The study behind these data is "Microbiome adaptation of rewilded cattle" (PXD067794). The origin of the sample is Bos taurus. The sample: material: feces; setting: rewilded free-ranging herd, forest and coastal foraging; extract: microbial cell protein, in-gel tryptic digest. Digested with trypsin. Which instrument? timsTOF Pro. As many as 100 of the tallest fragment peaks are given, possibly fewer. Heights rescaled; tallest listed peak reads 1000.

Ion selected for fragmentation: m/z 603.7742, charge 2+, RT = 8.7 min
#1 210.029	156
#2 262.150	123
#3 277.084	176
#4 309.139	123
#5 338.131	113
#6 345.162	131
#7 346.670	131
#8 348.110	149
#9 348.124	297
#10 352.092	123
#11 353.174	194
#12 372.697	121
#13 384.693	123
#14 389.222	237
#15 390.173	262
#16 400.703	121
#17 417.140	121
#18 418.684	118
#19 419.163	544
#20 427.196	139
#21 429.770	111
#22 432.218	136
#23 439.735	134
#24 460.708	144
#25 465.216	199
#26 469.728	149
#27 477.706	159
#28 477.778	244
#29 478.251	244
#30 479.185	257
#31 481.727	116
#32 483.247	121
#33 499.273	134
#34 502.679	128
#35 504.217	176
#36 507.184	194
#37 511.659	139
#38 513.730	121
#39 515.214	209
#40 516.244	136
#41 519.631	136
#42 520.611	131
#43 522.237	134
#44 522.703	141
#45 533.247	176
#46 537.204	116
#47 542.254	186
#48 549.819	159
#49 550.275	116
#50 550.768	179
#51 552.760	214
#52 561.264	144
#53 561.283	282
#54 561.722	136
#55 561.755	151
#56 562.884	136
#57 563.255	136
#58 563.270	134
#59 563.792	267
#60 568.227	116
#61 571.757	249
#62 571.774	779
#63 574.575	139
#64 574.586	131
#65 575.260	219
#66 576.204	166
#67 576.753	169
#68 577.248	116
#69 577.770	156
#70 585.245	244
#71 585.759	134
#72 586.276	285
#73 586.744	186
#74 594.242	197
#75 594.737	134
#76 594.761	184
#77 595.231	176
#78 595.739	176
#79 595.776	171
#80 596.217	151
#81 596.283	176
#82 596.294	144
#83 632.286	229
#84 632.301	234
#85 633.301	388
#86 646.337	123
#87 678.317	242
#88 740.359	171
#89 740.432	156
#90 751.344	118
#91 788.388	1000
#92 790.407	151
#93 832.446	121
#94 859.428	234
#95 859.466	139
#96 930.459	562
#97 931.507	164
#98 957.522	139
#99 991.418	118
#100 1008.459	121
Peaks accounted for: 432.218 y(3); 561.264 y(4); 632.301 y(5); 788.388 y(7); 859.428 y(8); 930.459 y(9); 277.084 b(2); 348.124 b(3); 419.163 b(4); 575.260 b(6); 571.774 parent-CH4SO^2+; 594.761 parent-H2O^2+
Candidates:
1. M[Oxidation]EAAGVAEEQR: confident
Modified residues: oxidation on M1
Chemical formula: C47H79N15O20S